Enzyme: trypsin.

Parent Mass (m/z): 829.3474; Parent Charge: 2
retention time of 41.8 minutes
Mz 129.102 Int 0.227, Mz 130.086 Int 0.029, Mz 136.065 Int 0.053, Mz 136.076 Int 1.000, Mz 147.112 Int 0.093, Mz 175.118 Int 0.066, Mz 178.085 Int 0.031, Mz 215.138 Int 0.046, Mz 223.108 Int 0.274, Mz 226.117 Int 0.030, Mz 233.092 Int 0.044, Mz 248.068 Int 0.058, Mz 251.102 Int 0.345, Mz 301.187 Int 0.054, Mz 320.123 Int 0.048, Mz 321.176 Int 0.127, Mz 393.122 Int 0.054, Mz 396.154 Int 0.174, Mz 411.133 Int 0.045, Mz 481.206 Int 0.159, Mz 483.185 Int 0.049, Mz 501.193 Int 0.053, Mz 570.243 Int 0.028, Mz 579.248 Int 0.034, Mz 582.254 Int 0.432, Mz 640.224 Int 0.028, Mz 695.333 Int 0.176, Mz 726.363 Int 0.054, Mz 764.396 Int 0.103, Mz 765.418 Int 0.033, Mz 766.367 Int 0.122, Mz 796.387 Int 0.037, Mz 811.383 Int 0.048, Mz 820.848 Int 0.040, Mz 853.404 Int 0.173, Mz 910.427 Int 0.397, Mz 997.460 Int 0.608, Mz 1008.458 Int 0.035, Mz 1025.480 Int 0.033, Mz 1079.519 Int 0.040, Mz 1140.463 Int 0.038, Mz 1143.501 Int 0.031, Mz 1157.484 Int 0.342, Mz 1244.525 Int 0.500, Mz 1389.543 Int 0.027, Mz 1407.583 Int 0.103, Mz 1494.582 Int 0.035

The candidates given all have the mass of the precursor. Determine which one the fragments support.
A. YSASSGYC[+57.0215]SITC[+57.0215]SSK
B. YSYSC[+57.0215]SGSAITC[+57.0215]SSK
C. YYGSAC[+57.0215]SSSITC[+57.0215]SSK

It is B, YSYSC[+57.0215]SGSAITC[+57.0215]SSK.

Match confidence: high
Peak assignments:
147.112  y1 +K
321.176  y3 +SS
481.206  y4 +C[+57.0215]
582.254  y5 +T
695.333  y6 +I
766.367  y7 +A
853.404  y8 +S
910.427  y9 +G
997.460  y10 +S
1157.484  y11 +C[+57.0215]
579.248  y11 2+
1244.525  y12 +S
1407.583  y13 +Y
251.102  b2 +YS
501.193  b4 +YS
129.102  y1-H2O
130.086  y1-NH3
1140.463  y11-NH3
570.243  y11-H2O 2+
233.092  b2-H2O
396.154  b3-H2O
483.185  b4-H2O
223.108  a2
215.138  int IT
248.068  int SC[+57.0215]
393.122  int YSC[+57.0215]-H2O
411.133  int YSC[+57.0215]
136.076  immonium Y